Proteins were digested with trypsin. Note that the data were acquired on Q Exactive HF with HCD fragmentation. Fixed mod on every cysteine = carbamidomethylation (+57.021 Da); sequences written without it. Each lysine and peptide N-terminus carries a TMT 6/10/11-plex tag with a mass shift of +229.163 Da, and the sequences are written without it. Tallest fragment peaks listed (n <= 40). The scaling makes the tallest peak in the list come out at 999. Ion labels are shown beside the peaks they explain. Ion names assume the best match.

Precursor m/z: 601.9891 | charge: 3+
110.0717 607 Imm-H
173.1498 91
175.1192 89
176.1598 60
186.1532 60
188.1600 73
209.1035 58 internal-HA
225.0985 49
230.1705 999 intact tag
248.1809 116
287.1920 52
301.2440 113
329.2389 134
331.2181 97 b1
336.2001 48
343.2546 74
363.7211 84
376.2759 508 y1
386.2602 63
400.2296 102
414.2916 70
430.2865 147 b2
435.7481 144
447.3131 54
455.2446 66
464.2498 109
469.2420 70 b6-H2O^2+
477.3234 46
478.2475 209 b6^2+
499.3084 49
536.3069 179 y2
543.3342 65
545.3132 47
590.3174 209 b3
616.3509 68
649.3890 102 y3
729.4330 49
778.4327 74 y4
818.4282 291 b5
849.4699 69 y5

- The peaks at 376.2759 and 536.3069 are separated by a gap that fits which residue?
  gap=160.0310; residue=cysteine (C) with carbamidomethylation; residue mass=160.0306

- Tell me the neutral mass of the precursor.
  1802.945 Da, from (m/z − 1.00728) × 3.

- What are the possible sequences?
  TVCIDHAELCK
ID confidence: confident, 99%

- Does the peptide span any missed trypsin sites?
  No.

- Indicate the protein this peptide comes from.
  ShKT domain-containing protein (EMIHUDRAFT_435734, R1CDU4), residues 179 to 189; it is shared, with other genes numbering 1.

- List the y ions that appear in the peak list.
  y1, y2, y3, y4 and y5.

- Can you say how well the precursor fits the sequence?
  The theoretical value, m/z 601.9881, yields a relative error of +1.7 ppm.